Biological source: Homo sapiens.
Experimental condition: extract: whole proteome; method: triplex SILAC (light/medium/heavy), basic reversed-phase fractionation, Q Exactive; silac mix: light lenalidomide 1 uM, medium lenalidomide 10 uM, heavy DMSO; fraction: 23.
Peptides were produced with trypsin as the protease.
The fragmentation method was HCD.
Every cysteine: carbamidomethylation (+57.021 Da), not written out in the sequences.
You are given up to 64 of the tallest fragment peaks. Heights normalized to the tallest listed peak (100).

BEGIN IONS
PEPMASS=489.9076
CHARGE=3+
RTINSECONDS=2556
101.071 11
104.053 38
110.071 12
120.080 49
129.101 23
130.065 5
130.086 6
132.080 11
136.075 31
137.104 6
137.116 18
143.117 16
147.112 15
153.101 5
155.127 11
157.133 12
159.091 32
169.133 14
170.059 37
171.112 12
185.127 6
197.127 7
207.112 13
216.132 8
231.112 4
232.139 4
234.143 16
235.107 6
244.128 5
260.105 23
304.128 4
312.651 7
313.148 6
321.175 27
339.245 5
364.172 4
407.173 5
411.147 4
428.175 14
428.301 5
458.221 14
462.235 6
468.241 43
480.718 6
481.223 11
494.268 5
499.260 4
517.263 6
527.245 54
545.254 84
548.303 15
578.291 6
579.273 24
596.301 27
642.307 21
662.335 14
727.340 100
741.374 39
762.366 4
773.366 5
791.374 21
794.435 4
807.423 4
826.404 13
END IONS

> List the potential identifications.
1. KDDVSPVMQFSSK (confidence 0.99)

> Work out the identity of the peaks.
101.071 [imm Q]; 104.053 [imm M]; 120.080 [imm F]; 129.101 [y1-18]; 130.086 [y1-17]; 147.112 [y1]; 169.133 [int(PV-28)]; 197.127 [int(PV)]; 207.112 [int(FS-28)]; 216.132 [a2]; 234.143 [y2]; 235.107 [int(FS)]; 244.128 [b2]; 260.105 [int(MQ)]; 312.651 [b6-18^2]; 321.175 [y3]; 364.172 [y6^2]; 407.173 [int(MQF)]; 458.221 [b4]; 462.235 [y8^2]; 468.241 [y4]; 517.263 [a5]; 527.245 [b5-18]; 545.254 [b5]; 578.291 [y5-18]; 579.273 [y5-17]; 596.301 [y5]; 642.307 [b6]; 727.340 [y6]; 741.374 [b7]; 826.404 [y7]

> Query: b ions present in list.
b2, b4, b5, b6 and b7.